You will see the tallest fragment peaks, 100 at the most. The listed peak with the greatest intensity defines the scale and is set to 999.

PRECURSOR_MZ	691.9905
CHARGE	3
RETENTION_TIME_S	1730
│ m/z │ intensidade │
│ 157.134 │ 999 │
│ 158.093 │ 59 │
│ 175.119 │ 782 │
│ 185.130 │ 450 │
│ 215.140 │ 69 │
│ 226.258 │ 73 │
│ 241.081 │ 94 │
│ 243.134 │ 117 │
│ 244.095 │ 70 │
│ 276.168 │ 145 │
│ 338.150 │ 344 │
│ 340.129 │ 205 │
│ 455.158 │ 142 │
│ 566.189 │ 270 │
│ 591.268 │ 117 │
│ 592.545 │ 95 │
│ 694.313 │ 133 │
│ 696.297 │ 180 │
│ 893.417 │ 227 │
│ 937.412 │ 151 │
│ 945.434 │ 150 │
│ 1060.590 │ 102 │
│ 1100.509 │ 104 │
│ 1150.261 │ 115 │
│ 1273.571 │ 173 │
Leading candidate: ALEEETKNHEAQIQDM[Dioxidation]R
Probability: 40%
Annotation:
a2 157.13
y1-17 158.09
y1 175.12
b2 185.13
internal-LE-28 215.14
internal-LE 243.13
internal-QD 244.10
y2 338.15
b10(2+) 591.27
y5 694.31
y7 893.42
y15(2+) 945.43
y10 1273.57

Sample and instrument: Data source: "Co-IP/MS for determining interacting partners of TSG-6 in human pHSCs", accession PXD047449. Taxon: Homo sapiens. The digesting enzyme was trypsin. Fragment spectra were generated by HCD and measured on Orbitrap Fusion.